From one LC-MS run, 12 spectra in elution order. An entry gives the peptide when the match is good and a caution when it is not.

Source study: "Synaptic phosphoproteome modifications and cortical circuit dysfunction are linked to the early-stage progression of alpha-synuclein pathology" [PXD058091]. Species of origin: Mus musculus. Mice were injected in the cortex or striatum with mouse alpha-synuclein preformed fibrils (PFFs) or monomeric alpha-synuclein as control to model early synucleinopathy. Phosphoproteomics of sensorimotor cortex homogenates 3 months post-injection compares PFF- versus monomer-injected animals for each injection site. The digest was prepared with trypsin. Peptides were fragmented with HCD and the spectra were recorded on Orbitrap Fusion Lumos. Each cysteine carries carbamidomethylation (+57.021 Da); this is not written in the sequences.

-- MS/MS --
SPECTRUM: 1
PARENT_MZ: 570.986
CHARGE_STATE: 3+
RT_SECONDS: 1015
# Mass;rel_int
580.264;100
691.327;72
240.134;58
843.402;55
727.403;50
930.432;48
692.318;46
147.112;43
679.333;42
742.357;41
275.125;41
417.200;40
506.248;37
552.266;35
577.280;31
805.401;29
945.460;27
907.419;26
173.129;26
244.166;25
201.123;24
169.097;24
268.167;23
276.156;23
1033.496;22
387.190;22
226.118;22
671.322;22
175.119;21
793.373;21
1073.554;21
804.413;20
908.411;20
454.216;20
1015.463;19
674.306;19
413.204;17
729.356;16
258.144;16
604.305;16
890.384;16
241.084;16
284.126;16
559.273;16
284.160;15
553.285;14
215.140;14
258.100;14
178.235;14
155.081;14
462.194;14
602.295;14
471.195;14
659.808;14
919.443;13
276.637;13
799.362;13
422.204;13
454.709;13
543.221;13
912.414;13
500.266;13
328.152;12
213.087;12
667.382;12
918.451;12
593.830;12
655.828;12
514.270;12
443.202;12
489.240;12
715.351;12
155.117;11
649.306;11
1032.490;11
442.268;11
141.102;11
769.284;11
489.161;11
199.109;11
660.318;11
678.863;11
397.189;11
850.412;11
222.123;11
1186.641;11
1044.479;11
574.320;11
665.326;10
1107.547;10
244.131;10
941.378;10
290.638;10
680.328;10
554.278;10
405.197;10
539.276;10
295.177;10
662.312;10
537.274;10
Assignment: EKPAVLKDQQGQELK
Confidence in the match: probable
Chemical formula: C74H127N21O25
Fragment annotation: y1 = 147.112, y5 = 574.320, y8 = 945.460, y9 = 1073.554, y10 = 1186.641, y10++ = 593.830, y13++ = 727.403, b2 = 258.144, y4-NH3 = 500.266, b2-H2O = 240.134, b3-H2O++ = 169.097
Further peaks fit a co-eluting peptide: HHAAYVNNLNATEEK, 3+, precursor 570.94. Ions: b2 = 275.125, y2 = 276.156, y3 = 405.197, b4 = 417.200, y4 = 506.248, y5 = 577.280, b5 = 580.264, b6 = 679.333, y6 = 691.327, b7 = 793.373, y7 = 804.413, b8 = 907.419, y8 = 918.451, y9 = 1032.490

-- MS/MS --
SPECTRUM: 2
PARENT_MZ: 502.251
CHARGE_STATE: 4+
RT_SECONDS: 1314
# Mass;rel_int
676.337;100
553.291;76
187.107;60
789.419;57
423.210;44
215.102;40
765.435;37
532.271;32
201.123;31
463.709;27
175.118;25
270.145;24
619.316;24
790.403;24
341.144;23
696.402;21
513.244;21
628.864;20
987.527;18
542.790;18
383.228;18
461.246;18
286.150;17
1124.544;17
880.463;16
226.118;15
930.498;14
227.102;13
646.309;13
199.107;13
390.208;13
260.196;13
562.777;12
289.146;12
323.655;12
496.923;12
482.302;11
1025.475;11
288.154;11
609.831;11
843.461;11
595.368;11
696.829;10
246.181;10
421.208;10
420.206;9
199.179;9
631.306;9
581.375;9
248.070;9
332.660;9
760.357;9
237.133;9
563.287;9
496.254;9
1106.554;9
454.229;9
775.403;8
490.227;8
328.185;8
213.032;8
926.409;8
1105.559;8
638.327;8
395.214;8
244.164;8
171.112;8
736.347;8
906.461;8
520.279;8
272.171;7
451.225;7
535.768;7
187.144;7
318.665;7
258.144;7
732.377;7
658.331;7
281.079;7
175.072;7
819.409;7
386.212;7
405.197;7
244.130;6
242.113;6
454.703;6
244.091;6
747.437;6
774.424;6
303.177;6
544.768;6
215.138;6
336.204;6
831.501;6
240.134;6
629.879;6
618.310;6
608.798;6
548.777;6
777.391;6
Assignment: TKPEASGTENEDKVMEIK
Confidence in the match: probable
Chemical formula: C83H140N22O33S
Fragment annotation: y2 = 260.196, y4 = 520.279, y6 = 747.437, y8++ = 496.254, y9 = 1105.559, y9++ = 553.291, y12++ = 696.829, b9++ = 451.225, y9-NH3++ = 544.768, y10-H2O++ = 608.798, y9 iso1 = 1106.554
Further peaks fit a co-eluting peptide: ERHPGSFDVVHVK, 3+, precursor 502.93. Ions: y2 = 246.181, b2 = 286.150, b3 = 423.210, y5 = 581.375, y6 = 696.402, b8 = 926.409, y8 = 930.498, y9 = 987.527, b9 = 1025.475, b10 = 1124.544

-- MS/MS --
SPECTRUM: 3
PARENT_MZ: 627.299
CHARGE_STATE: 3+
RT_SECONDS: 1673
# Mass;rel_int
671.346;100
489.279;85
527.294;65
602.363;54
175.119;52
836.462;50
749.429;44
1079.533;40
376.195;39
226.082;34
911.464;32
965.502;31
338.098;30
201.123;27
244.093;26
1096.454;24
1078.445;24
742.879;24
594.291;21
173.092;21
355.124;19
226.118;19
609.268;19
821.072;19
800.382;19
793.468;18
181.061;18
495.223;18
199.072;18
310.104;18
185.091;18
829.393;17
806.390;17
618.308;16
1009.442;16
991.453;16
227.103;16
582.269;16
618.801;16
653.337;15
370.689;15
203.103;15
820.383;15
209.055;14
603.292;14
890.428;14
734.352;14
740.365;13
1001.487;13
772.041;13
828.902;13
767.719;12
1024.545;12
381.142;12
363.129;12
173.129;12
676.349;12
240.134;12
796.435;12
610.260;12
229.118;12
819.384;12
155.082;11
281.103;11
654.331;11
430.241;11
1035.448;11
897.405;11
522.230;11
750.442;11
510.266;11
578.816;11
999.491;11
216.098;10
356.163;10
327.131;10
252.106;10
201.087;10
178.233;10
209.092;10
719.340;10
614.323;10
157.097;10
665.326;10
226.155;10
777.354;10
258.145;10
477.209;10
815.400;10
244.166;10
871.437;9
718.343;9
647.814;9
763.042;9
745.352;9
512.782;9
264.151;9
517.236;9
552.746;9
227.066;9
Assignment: EIHDVAGDGDSLGSPGPTR
Confidence in the match: secure
Chemical formula: C77H122N24O31
Fragment annotation: y1 = 175.119, y4 = 430.241, y5 = 527.294, y5++ = 264.151, y6 = 614.323, y7 = 671.346, y17++ = 819.384, b4 = 495.223, b5 = 594.291, b6 = 665.326, b11 = 1096.454, y5-NH3 = 510.266, y7-H2O = 653.337, b4-H2O = 477.209, b11-H2O = 1078.445, internal-SLG-H2O = 240.134, internal-AGD = 244.093, internal-SLG = 258.145

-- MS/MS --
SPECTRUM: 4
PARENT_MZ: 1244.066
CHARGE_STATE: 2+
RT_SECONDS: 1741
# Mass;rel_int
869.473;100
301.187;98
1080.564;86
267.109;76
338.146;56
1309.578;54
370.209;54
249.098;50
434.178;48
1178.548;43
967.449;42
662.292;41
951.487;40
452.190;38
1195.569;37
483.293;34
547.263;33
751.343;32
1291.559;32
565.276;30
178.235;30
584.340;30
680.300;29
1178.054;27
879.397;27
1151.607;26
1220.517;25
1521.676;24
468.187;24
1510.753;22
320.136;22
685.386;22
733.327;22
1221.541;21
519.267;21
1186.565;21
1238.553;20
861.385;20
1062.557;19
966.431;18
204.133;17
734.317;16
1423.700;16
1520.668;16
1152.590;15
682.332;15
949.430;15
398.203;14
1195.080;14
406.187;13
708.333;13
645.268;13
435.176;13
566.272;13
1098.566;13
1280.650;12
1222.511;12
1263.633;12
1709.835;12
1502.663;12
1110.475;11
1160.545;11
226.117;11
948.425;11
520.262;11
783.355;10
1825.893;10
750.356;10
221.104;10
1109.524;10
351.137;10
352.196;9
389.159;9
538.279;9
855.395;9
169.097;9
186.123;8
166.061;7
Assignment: EHANIDAQSGSQAPNPSTTIS[+79.9663]PGK
Confidence in the match: secure
Chemical formula: C99H160N31O42P
Fragment annotation: y2 = 204.133, y3 = 301.187, y4 = 468.187, y7 = 783.355, y9 = 967.449, y11 = 1178.548, y15 = 1521.676, b2 = 267.109, b3 = 338.146, b4 = 452.190, b5 = 565.276, b6 = 680.300, b7 = 751.343, b8 = 879.397, b9 = 966.431, b11 = 1110.475, b12 = 1238.553, b13 = 1309.578, b15 = 1520.668, y2-H2O = 186.123, y4-H3PO4 = 370.209, y5-H3PO4 = 483.293, y6-H3PO4 = 584.340, y7-H3PO4 = 685.386, y9-H3PO4 = 869.473, y9-H2O = 949.430, y11-H3PO4 = 1080.564, y11-H2O = 1160.545, y12-H3PO4 = 1151.607, y15-H3PO4 = 1423.700, y16-H3PO4 = 1510.753, y18-H3PO4 = 1709.835, b2-H2O = 249.098, b3-H2O = 320.136, b4-H2O = 434.178, b5-H2O = 547.263, b6-H2O = 662.292, b7-H2O = 733.327, b7-NH3 = 734.317, b8-H2O = 861.385, b9-H2O = 948.425, b12-H2O = 1220.517, b13-H2O = 1291.559, b15-H2O = 1502.663, parent-H3PO4++ = 1195.080, internal-AP = 169.097

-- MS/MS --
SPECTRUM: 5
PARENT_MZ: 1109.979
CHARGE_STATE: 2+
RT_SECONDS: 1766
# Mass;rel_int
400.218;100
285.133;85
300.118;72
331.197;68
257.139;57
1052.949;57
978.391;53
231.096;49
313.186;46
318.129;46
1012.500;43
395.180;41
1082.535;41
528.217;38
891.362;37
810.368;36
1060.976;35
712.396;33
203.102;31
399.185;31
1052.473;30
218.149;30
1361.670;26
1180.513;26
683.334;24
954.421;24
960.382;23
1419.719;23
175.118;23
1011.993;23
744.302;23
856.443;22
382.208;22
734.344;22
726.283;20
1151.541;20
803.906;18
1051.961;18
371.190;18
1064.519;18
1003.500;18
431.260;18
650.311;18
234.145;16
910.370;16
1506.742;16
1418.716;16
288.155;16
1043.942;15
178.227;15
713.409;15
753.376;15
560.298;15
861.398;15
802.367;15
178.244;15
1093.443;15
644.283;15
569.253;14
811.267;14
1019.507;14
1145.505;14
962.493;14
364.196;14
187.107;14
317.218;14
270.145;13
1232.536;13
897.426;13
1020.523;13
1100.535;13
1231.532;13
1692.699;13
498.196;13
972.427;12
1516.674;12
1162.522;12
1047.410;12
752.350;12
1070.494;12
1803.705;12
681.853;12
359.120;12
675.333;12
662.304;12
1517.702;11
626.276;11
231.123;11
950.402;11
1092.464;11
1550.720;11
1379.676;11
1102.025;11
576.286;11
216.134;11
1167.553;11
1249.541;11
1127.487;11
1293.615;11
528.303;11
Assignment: TESVTSGPLS[+79.9663]PEGSPSKS[+79.9663]PSK
Confidence in the match: probable
Chemical formula: C86H145N23O41P2
Fragment annotation: y2 = 234.145, y3 = 331.197, y4 = 498.196, y7 = 810.368, y9 = 954.421, y11 = 1180.513, b2 = 231.096, b3 = 318.129, b7 = 662.304, b17++ = 861.398, y2-H2O = 216.134, y3-H2O = 313.186, y4-H3PO4 = 400.218, y7-H3PO4 = 712.396, y9-H3PO4 = 856.443, y11-H3PO4 = 1082.535, y11-H2O = 1162.522, y12-H3PO4 = 1249.541, y15-H3PO4 = 1516.674, y16-H3PO4++ = 802.367, b3-H2O = 300.118, b4-H2O = 399.185, b7-H2O = 644.283, b12-H3PO4 = 1167.553, a2 = 203.102, parent-H3PO4++ = 1060.976, internal-SVT-H2O = 270.145, internal-SVT = 288.155

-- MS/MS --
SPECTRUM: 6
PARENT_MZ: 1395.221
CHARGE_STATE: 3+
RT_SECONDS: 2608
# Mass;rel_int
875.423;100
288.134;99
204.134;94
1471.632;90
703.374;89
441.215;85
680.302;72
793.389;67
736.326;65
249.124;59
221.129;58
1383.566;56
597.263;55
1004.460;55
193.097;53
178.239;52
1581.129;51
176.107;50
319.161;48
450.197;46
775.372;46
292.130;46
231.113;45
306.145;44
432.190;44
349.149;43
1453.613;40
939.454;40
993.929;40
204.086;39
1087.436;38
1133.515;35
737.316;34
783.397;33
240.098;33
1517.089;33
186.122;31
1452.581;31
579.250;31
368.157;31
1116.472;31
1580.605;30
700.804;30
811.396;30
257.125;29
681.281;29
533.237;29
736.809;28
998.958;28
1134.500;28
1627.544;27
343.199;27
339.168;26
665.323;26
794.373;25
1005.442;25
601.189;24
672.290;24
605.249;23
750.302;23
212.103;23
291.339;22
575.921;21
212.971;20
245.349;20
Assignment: FTGYQTIQQQS[+79.9663]SSETEGEGGNTADAS[+79.9663]SEEEGDRVEDGK
Confidence in the match: outside chance
Other contenders: FTGYQTIQQQSSS[+79.9663]ETEGEGGNTADAS[+79.9663]SEEEGDRVEDGK (outside chance); FTGYQTIQQQSS[+79.9663]SETEGEGGNTADAS[+79.9663]SEEEGDRVEDGK (outside chance); FTGYQTIQQQS[+79.9663]SS[+79.9663]ETEGEGGNTADASSEEEGDRVEDGK (outside chance)
Localization is not certain.
Fragment annotation (first sequence): y2 = 204.134, y3 = 319.161, y6 = 703.374, y8 = 875.423, y9 = 1004.460, y10 = 1133.515, b2 = 249.124, b3 = 306.145, b5 = 597.263, b7 = 811.396, b8 = 939.454, y2-H2O = 186.122, y10-NH3 = 1116.472, b2-H2O = 231.113, b3-H2O = 288.134, b5-H2O = 579.250, b6-H2O = 680.302, b6-NH3 = 681.281, b7-H2O = 793.389, b7-NH3 = 794.373, a2 = 221.129, internal-QQ = 257.125, internal-YQ = 292.130, internal-QTI = 343.199, internal-GYQ = 349.149, internal-TGYQ = 450.197

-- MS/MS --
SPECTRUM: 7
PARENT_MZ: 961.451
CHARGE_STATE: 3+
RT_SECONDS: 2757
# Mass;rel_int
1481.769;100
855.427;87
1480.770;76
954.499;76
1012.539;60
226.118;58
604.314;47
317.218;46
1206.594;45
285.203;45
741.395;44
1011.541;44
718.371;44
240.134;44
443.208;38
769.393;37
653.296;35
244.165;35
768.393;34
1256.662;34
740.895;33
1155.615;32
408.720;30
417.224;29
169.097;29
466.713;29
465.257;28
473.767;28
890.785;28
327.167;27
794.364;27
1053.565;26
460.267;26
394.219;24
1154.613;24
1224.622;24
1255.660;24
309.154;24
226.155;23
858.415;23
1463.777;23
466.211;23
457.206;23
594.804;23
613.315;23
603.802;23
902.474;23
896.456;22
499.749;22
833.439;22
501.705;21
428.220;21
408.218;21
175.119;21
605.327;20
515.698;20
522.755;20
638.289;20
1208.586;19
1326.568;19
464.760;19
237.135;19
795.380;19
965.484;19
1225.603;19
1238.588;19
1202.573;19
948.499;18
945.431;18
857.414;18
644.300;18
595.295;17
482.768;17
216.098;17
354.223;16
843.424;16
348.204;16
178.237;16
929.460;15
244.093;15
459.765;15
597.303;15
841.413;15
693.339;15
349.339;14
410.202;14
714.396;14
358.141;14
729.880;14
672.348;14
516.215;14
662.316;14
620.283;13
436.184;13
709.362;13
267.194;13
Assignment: RKS[+79.9663]SSS[+79.9663]VHLMEPQTTVVHNATDGIK
Confidence in the match: outside chance
Other contenders: RKS[+79.9663]S[+79.9663]SSVHLMEPQTTVVHNATDGIK (outside chance); RKS[+79.9663]SS[+79.9663]SVHLMEPQTTVVHNATDGIK (outside chance); RKSS[+79.9663]SS[+79.9663]VHLMEPQTTVVHNATDGIK (outside chance)
Localization is not certain.
Fragment annotation (first sequence): y3 = 317.218, y7 = 718.371, y8 = 855.427, y8++ = 428.220, y9 = 954.499, y10 = 1053.565, y11 = 1154.613, y12 = 1255.660, y14 = 1480.770, y14++ = 740.895, b2 = 285.203, b2-H2O = 267.194, b3-H3PO4 = 354.223, b8-H3PO4++ = 466.211, b9-H3PO4++ = 522.755, internal-PQT-H2O = 309.154, internal-PQT = 327.167, internal-MEP = 358.141, y14++ iso1 = 741.395, y11 iso1 = 1155.615, y12 iso1 = 1256.662, y14 iso1 = 1481.769

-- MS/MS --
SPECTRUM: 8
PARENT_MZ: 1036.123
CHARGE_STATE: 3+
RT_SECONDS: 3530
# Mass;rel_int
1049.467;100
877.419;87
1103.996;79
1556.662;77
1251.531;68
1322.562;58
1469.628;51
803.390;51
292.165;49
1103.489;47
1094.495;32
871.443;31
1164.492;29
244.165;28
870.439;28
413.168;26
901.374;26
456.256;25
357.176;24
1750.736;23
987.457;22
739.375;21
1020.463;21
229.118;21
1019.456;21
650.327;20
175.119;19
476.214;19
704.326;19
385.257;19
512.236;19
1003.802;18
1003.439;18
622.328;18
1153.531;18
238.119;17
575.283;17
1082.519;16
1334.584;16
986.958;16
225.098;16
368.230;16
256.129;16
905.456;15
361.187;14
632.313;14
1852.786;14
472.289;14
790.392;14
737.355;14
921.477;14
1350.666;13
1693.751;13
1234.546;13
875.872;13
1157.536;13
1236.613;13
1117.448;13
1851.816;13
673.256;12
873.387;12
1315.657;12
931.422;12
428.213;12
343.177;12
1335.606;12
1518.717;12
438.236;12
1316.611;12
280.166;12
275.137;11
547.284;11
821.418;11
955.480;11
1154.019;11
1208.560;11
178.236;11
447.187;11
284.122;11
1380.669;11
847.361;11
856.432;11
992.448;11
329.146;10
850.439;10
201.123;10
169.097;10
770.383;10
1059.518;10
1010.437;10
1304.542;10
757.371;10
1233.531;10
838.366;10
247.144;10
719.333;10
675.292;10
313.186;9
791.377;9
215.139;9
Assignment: KYS[+79.9663]DVEVPASVTGHSFASDGDSGTCSPLR
Confidence in the match: secure
Chemical formula: C127H197N36O51PS
Fragment annotation: y1 = 175.119, y3 = 385.257, y4 = 472.289, y5 = 632.313, y7 = 790.392, y8 = 877.419, y9 = 992.448, y10 = 1049.467, y11 = 1164.492, y12 = 1251.531, y13 = 1322.562, y14 = 1469.628, y15 = 1556.662, y16 = 1693.751, y16++ = 847.361, y17 = 1750.736, y17++ = 875.872, y18 = 1851.816, y20++ = 1019.456, y22++ = 1103.489, b2 = 292.165, b5 = 673.256, b7 = 901.374, y3-NH3 = 368.230, y12-H2O = 1233.531, y13-H2O = 1304.542, y16-H2O++ = 838.366, y20-H2O++ = 1010.437, y22-H2O++ = 1094.495, y24-H2O++ = 1208.560, b2-NH3 = 275.137, b3-H3PO4 = 361.187, b4-H3PO4 = 476.214, b5-H3PO4 = 575.283, b6-H3PO4 = 704.326, b7-H3PO4 = 803.390, b13-H3PO4 = 1315.657, b15-H3PO4++ = 770.383, internal-PA = 169.097, internal-VT = 201.123, internal-HS = 225.098, internal-VE = 229.118, internal-PAS-H2O = 238.119, internal-PAS = 256.129, y22++ iso1 = 1103.996

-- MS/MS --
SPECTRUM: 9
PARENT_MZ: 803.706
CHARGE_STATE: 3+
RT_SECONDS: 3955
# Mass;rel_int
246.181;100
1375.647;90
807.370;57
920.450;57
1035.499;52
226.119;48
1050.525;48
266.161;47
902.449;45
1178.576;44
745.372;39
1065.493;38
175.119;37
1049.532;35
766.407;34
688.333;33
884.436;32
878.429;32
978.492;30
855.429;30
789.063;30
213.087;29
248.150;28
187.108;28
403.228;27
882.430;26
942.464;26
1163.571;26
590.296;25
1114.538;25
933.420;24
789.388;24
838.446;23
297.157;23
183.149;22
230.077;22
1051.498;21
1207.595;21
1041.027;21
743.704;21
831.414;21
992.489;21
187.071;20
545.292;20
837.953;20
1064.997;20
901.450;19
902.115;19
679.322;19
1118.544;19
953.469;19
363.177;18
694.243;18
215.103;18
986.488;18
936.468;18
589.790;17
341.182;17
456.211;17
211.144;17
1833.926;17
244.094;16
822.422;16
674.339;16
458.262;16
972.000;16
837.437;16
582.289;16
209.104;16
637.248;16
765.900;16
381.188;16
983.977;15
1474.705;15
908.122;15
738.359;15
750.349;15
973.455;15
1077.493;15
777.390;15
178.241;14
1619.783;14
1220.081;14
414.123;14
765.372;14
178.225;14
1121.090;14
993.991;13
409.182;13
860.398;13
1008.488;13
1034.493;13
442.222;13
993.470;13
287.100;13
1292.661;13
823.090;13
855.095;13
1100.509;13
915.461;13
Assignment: LPS[+79.9663]SDNLQVPDKDLGTMDVER
Confidence in the match: uncertain
Other contenders: LPSS[+79.9663]DNLQVPDKDLGTMDVER (outside chance)
Localization is not certain.
Fragment annotation (first sequence): y1 = 175.119, y3 = 403.228, y6 = 750.349, y7 = 807.370, y8 = 920.450, y10 = 1163.571, y10++ = 582.289, y12 = 1375.647, y12++ = 688.333, y13 = 1474.705, y16++ = 915.461, b2 = 211.144, b6 = 694.243, y8-H2O = 902.449, y12-H2O++ = 679.322, b9-H3PO4 = 936.468, a2 = 183.149, internal-PDK = 341.182, internal-PDKD = 456.211

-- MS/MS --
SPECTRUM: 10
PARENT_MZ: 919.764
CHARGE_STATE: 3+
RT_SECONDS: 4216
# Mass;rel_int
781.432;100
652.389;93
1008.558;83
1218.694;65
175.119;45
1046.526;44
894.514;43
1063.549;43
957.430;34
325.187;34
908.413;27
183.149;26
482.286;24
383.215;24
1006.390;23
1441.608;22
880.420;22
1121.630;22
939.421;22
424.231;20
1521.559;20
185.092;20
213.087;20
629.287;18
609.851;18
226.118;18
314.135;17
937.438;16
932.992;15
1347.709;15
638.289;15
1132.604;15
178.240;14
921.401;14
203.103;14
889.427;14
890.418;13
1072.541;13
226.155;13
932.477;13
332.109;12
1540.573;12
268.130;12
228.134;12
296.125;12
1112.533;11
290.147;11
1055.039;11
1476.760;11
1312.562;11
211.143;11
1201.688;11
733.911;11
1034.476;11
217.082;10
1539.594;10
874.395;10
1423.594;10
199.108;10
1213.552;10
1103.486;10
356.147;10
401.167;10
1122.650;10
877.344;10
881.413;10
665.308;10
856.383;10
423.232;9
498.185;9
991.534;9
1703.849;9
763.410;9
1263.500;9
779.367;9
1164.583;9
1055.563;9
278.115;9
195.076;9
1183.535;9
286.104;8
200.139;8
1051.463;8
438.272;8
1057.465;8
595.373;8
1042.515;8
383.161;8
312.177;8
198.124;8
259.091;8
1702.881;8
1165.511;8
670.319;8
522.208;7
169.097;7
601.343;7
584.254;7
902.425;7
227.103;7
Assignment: ETTSDPSRT[+79.9663]PEEEPLNLEGLVAHR
Confidence in the match: probable
Other contenders: ETTSDPS[+79.9663]RTPEEEPLNLEGLVAHR (outside chance)
Localization is not certain.
Chemical formula: C112H182N33O46P
Fragment annotation (first sequence): y1 = 175.119, y2 = 312.177, y3 = 383.215, y4 = 482.286, y5 = 595.373, y6 = 652.389, y7 = 781.432, y8 = 894.514, y9 = 1008.558, y10 = 1121.630, y11 = 1218.694, y11++ = 609.851, y13 = 1476.760, y15 = 1702.881, y19++ = 1112.533, y21++ = 1213.552, b8 = 874.395, b13 = 1539.594, y7-H2O = 763.410, y9-NH3 = 991.534, y11-NH3 = 1201.688, y11-NH3++ = 601.343, y19-H3PO4++ = 1063.549, y21-H3PO4++ = 1164.583, b2-H2O = 213.087, b3-H2O = 314.135, b4-H2O = 401.167, b8-H2O = 856.383, b9-H3PO4 = 957.430, b11-H3PO4 = 1183.535, b11-H2O = 1263.500, b12-H3PO4 = 1312.562, b13-H3PO4 = 1441.608, b13-H2O = 1521.559, a2 = 203.103, internal-PL-CO = 183.149, internal-PS = 185.092, internal-PE-CO = 199.108, internal-LN-CO = 200.139, internal-PL = 211.143, internal-PE = 227.103, internal-LN = 228.134, internal-EE = 259.091, internal-PLN = 325.187, internal-PEE = 356.147, internal-PLNL = 438.272, internal-PSRT[+79.9663] = 522.208

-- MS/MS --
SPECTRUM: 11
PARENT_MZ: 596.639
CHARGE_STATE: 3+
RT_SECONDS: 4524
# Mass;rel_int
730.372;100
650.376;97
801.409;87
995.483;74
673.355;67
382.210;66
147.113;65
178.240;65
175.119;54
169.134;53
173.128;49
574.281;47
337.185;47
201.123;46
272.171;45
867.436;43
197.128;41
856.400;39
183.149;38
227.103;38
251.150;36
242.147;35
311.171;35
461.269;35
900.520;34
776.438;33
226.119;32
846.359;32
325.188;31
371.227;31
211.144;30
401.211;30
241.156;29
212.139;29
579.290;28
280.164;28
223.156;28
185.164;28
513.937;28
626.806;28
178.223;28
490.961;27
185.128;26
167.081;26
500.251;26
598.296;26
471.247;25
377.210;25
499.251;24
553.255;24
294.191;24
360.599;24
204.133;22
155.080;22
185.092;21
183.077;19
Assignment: AQS[+79.9663]LPLPSLAGPDASVGK
Confidence in the match: favoured
Other contenders: AQSLPLPS[+79.9663]LAGPDASVGK (outside chance)
Localization is not certain.
Fragment annotation (first sequence): y1 = 147.113, y2 = 204.133, y5 = 461.269, y7 = 673.355, y7++ = 337.185, y8 = 730.372, y9 = 801.409, y9++ = 401.211, b2-NH3 = 183.077, b4-H3PO4 = 382.210, b8-H3PO4 = 776.438, b8-H2O = 856.400, internal-AGP = 226.119, internal-LAG = 242.147

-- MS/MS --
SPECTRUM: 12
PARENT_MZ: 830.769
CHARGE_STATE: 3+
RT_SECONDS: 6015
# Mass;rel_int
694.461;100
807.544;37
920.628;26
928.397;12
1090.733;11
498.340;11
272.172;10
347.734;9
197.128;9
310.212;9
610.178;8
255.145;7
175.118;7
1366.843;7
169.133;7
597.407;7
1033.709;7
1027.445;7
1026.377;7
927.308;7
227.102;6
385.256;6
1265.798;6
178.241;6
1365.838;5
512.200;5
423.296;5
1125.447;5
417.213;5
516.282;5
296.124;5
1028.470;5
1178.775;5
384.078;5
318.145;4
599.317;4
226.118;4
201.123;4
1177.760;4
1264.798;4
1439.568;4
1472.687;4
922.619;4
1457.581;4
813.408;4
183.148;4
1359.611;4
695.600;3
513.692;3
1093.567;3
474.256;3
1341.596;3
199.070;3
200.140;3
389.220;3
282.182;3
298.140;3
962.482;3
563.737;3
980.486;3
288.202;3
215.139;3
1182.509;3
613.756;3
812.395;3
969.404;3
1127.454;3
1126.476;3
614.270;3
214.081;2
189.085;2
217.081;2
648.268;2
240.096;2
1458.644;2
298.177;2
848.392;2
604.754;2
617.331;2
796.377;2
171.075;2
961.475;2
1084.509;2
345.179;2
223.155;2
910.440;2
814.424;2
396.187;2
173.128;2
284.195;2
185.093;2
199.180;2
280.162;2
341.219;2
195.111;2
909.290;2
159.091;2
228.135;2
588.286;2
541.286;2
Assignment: SES[+79.9663]PEPGYVVTSSGLLLPVLLPR
Confidence in the match: probable
Other contenders: S[+79.9663]ESPEPGYVVTSSGLLLPVLLPR (outside chance)
Localization is not certain.
Chemical formula: C110H181N26O37P
Fragment annotation (first sequence): y1 = 175.118, y2 = 272.172, y3 = 385.256, y4 = 498.340, y5 = 597.407, y6 = 694.461, y6++ = 347.734, y7 = 807.544, y8 = 920.628, y9 = 1033.709, y10 = 1090.733, y11 = 1177.760, y12 = 1264.798, y13 = 1365.838, b2 = 217.081, b3 = 384.078, b5 = 610.178, b8 = 927.308, b9 = 1026.377, b10 = 1125.447, b14 = 1457.581, y2-NH3 = 255.145, b2-H2O = 199.070, b5-H3PO4 = 512.200, b9-H3PO4 = 928.397, b14-H3PO4 = 1359.611, b14-H2O = 1439.568, b15-H3PO4 = 1472.687, a2 = 189.085, internal-PV-CO = 169.133, internal-VT-CO = 173.128, internal-PV = 197.128, internal-VT = 201.123, internal-PE = 227.102, internal-GLL = 284.195, internal-LPV = 310.212, internal-PGY = 318.145, internal-SSGL = 345.179, internal-PGYV = 417.213, internal-LLPV = 423.296, internal-PGYVV = 516.282, internal-PGYVVT = 617.331, y12 iso1 = 1265.798, y13 iso1 = 1366.843